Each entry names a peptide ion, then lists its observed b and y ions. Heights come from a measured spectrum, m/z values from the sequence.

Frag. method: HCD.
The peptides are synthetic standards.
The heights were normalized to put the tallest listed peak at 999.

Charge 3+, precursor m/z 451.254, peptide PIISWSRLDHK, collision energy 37
<147.113, 589> (y1)
<211.144, 999> (b2)
<284.172, 899> (y2)
<324.228, 60> (b3)
<399.199, 60> (y3)
<471.251, 80> (y7²⁺)
<512.283, 50> (y4)
<514.767, 240> (y8²⁺)
<534.795, 30> (b9²⁺)
<571.309, 200> (y9²⁺)
<627.851, 30> (y10²⁺)
<668.384, 60> (y5)
<755.416, 260> (y6)
<941.495, 310> (y7)
<1028.527, 999> (y8)
<1068.584, 60> (b9)
<1141.611, 90> (y9)

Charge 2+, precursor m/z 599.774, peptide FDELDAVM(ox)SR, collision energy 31
<175.119, 50> (y1)
<262.151, 110> (y2)
<263.103, 999> (b2)
<392.145, 659> (b3)
<404.205, 20> (y7²⁺)
<409.186, 260> (y3)
<505.229, 60> (b4)
<508.255, 310> (y4)
<579.292, 480> (y5)
<620.256, 20> (b5)
<691.293, 10> (b6)
<694.319, 959> (y6)
<807.403, 360> (y7)
<936.445, 270> (y8)
<1051.472, 160> (y9)

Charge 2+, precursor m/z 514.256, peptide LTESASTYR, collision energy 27
<175.119, 20> (y1)
<215.139, 360> (b2)
<338.182, 40> (y2)
<344.182, 20> (b3)
<407.190, 20> (y7²⁺)
<431.214, 20> (b4)
<439.230, 70> (y3)
<457.714, 70> (y8²⁺)
<502.251, 10> (b5)
<526.262, 260> (y4)
<597.299, 190> (y5)
<684.331, 559> (y6)
<813.374, 999> (y7)
<914.421, 330> (y8)

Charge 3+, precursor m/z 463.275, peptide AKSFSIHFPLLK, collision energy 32
<147.113, 619> (y1)
<200.139, 240> (b2)
<235.670, 20> (y4²⁺)
<260.197, 400> (y2)
<287.171, 50> (b3)
<309.205, 20> (y5²⁺)
<373.281, 70> (y3)
<377.734, 370> (y6²⁺)
<386.211, 200> (b7²⁺)
<459.745, 100> (b8²⁺)
<470.334, 999> (y4)
<477.792, 240> (y8²⁺)
<508.272, 60> (b9²⁺)
<521.272, 50> (b5)
<551.326, 190> (y9²⁺)
<564.814, 50> (b10²⁺)
<594.842, 639> (y10²⁺)
<617.402, 569> (y5)
<621.356, 10> (b11²⁺)
<634.356, 110> (b6)
<658.890, 70> (y11²⁺)
<754.461, 420> (y6)
<771.415, 110> (b7)
<867.545, 100> (y7)
<918.483, 80> (b8)
<954.577, 270> (y8)
<1101.646, 20> (y9)
<1128.620, 40> (b10)
<1188.678, 10> (y10)

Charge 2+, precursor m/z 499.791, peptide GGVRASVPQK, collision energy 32
<147.113, 240> (y1)
<275.171, 30> (y2)
<314.182, 20> (b7²⁺)
<362.709, 130> (b8²⁺)
<370.220, 20> (b4)
<372.224, 410> (y3)
<426.738, 30> (b9²⁺)
<441.257, 10> (b5)
<528.289, 80> (b6)
<627.357, 999> (b7)
<629.362, 20> (y6)
<724.410, 10> (b8)
<852.469, 300> (b9)

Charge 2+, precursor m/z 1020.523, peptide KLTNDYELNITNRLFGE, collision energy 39
<148.060, 88> (y1)
<205.082, 118> (y2)
<242.186, 529> (b2)
<343.234, 323> (b3)
<352.150, 88> (y3)
<457.277, 118> (b4)
<572.304, 264> (b5)
<621.336, 264> (y5)
<735.367, 500> (b6)
<788.410, 59> (b13²⁺)
<792.389, 118> (y13²⁺)
<836.426, 970> (y7)
<864.410, 118> (b7)
<949.510, 587> (y8)
<1063.553, 999> (y9)
<1091.537, 88> (b9)
<1176.637, 911> (y10)
<1305.668, 470> (b11)
<1468.743, 294> (y12)

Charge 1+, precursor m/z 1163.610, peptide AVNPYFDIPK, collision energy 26
<244.166, 80> (y2)
<285.156, 60> (b3)
<357.250, 110> (y3)
<382.208, 30> (b4)
<472.277, 140> (y4)
<545.272, 60> (b5)
<619.345, 100> (y5)
<692.340, 130> (b6)
<807.367, 509> (b7)
<879.461, 320> (y7)
<920.451, 999> (b8)
<993.504, 110> (y8)
<1017.504, 30> (b9)

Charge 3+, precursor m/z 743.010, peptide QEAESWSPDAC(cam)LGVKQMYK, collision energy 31
<147.113, 220> (y1)
<258.108, 260> (b2)
<310.176, 230> (y2)
<329.146, 110> (b3)
<427.234, 20> (y7²⁺)
<441.217, 80> (y3)
<458.188, 40> (b4)
<483.776, 40> (y8²⁺)
<569.275, 190> (y4)
<599.310, 250> (y10²⁺)
<656.823, 110> (y11²⁺)
<697.370, 290> (y5)
<705.349, 999> (y12²⁺)
<748.865, 709> (y13²⁺)
<796.439, 80> (y6)
<841.905, 160> (y14²⁺)
<853.460, 519> (y7)
<885.421, 230> (y15²⁺)
<949.942, 80> (y16²⁺)
<966.544, 200> (y8)
<985.461, 100> (y17²⁺)
<1126.575, 190> (y9)
<1197.612, 90> (y10)
<1312.639, 60> (y11)
<1409.692, 260> (y12)
<1496.724, 50> (y13)

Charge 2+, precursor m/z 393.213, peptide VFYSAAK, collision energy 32
<147.113, 330> (y1)
<218.150, 519> (y2)
<247.144, 160> (b2)
<289.187, 390> (y3)
<376.219, 619> (y4)
<539.282, 999> (y5)
<686.351, 589> (y6)

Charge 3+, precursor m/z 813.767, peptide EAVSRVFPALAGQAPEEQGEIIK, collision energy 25
<147.113, 40> (y1)
<260.197, 20> (y2)
<373.281, 30> (y3)
<479.261, 60> (b9²⁺)
<521.774, 420> (y9²⁺)
<535.803, 160> (b10²⁺)
<543.289, 20> (b5)
<557.293, 110> (y10²⁺)
<559.345, 30> (y5)
<571.322, 210> (b11²⁺)
<599.833, 90> (b12²⁺)
<621.322, 20> (y11²⁺)
<642.357, 30> (b6)
<649.833, 50> (y12²⁺)
<663.862, 140> (b13²⁺)
<687.404, 30> (y6)
<699.380, 490> (b14²⁺)
<789.425, 220> (b7)
<816.446, 40> (y7)
<825.938, 30> (y16²⁺)
<876.949, 50> (b17²⁺)
<945.489, 40> (y8)
<957.515, 110> (b9)
<1042.542, 999> (y9)
<1070.599, 140> (b10)
<1113.579, 200> (y10)
<1141.636, 120> (b11)
<1147.095, 20> (b22²⁺)
<1198.658, 80> (b12)
<1241.637, 40> (y11)
<1298.659, 80> (y12)
<1326.716, 50> (b13)
<1369.696, 30> (y13)
<1397.754, 150> (b14)

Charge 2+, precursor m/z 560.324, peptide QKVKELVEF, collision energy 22
<166.086, 611> (y1)
<295.129, 555> (y2)
<356.229, 111> (b3)
<394.197, 166> (y3)
<413.263, 55> (b7²⁺)
<477.785, 999> (b8²⁺)
<496.295, 55> (y8²⁺)
<726.451, 55> (b6)
<764.419, 222> (y6)
<825.519, 611> (b7)
<863.487, 500> (y7)
<954.562, 166> (b8)

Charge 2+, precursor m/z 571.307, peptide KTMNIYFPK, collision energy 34
<147.113, 200> (y1)
<230.150, 50> (b2)
<244.166, 999> (y2)
<361.190, 20> (b3)
<376.194, 10> (b6²⁺)
<391.234, 240> (y3)
<475.233, 30> (b4)
<554.297, 130> (y4)
<588.317, 130> (b5)
<667.381, 50> (y5)
<751.381, 110> (b6)
<781.424, 90> (y6)
<898.449, 130> (b7)
<912.465, 160> (y7)
<995.502, 30> (b8)
<1013.512, 230> (y8)

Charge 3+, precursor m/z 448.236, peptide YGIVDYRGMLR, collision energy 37
<175.119, 340> (y1)
<221.092, 80> (b2)
<288.203, 30> (y2)
<316.687, 20> (y5²⁺)
<398.218, 999> (y6²⁺)
<419.243, 10> (y3)
<455.732, 70> (y7²⁺)
<476.265, 150> (y4)
<505.266, 110> (y8²⁺)
<561.808, 90> (y9²⁺)
<590.319, 430> (y10²⁺)

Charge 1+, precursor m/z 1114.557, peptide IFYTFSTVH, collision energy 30
<156.077, 999> (y1)
<255.145, 470> (y2)
<261.160, 519> (b2)
<356.193, 310> (y3)
<424.223, 190> (b3)
<443.225, 589> (y4)
<525.271, 270> (b4)
<590.293, 320> (y5)
<672.339, 160> (b5)
<691.341, 310> (y6)
<854.404, 130> (y7)